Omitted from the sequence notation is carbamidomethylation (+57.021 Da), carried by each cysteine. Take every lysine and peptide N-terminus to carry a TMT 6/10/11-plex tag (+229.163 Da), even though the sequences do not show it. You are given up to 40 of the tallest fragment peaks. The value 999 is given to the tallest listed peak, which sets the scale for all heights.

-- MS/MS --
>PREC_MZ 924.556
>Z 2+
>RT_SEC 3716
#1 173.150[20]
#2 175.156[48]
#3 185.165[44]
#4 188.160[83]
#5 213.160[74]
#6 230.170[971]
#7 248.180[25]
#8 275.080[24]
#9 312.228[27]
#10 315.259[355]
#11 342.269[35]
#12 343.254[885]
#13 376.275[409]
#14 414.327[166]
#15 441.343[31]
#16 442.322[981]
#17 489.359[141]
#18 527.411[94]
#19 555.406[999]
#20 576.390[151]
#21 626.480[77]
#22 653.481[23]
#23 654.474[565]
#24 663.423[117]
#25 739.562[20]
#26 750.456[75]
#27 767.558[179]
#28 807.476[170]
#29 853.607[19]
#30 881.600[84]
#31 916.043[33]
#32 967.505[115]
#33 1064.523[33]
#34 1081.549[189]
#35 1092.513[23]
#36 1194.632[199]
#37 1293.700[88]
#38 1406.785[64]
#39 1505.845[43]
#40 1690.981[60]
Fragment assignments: 185.165 int. VL-CO, 213.160 int. VL, 230.170 whole tag, 275.080 int. NC, 312.228 int. VLV, 315.259 a1+, 343.254 b1+, 376.275 y1+, 414.327 a2+, 442.322 b2+, 489.359 y2+, 527.411 a3+, 555.406 b3+, 576.390 y3+, 626.480 a4+, 654.474 b4+, 663.423 y4+, 739.562 a5+, 750.456 y5+, 767.558 b5+, 807.476 y6+, 853.607 a6+, 881.600 b6+, 916.043 precursor-NH3++, 967.505 y7+, 1064.523 y8-NH3+, 1081.549 y8+, 1194.632 y9+, 1293.700 y10+, 1406.785 y11+, 1505.845 y12+
Peptide candidates:
1) LVLVLNCGSSSLK (near certain)
Chemical formula: C76[13C]8H148N18[15N]2O23S | Calculated mass: 1847.0956 Da | Share of listed intensity explained: 95% | Bond coverage: 12 of 12 | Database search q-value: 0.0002 | Order taken from the database: none

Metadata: Protease for the digest: trypsin.